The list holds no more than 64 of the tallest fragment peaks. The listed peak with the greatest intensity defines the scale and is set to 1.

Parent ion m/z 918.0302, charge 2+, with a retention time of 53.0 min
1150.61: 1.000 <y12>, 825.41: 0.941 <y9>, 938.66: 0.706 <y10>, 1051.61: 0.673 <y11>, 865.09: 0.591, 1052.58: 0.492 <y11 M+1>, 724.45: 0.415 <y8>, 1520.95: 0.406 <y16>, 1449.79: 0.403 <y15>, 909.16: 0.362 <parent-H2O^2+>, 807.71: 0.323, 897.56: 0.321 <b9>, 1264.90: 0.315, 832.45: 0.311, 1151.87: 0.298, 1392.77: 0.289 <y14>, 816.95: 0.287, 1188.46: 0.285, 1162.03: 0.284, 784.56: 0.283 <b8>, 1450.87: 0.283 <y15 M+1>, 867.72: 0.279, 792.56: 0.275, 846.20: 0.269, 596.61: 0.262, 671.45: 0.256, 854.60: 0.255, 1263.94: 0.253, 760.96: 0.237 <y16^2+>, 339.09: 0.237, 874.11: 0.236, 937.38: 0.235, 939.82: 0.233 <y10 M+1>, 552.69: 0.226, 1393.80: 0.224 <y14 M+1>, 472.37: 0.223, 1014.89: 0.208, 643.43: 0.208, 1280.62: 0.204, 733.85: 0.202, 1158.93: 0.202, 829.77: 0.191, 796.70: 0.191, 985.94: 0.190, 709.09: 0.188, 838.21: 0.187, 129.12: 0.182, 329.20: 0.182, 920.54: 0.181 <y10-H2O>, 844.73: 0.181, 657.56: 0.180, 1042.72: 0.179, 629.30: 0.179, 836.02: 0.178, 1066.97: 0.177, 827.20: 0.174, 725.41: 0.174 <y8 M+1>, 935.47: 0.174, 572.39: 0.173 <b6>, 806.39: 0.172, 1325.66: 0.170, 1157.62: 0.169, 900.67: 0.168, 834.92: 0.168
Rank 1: KSVAGEIVLITGAGHGIGR
Reliability: 99%
PTMs: none; Elemental formula: C80H139N25O24; Monoisotopic mass: 1834.0425 Da; Error: +1.8 ppm; Explained intensity: 43%; Species: Homo sapiens; Neutral mass: 1834.046 Da

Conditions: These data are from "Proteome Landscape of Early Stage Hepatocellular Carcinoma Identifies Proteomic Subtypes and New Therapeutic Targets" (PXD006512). Sampled organism(s): Homo sapiens. The digest was prepared with trypsin. Acquisition: HCD on Orbitrap Fusion. Expect fragment mass errors of up to 0.5 m/z.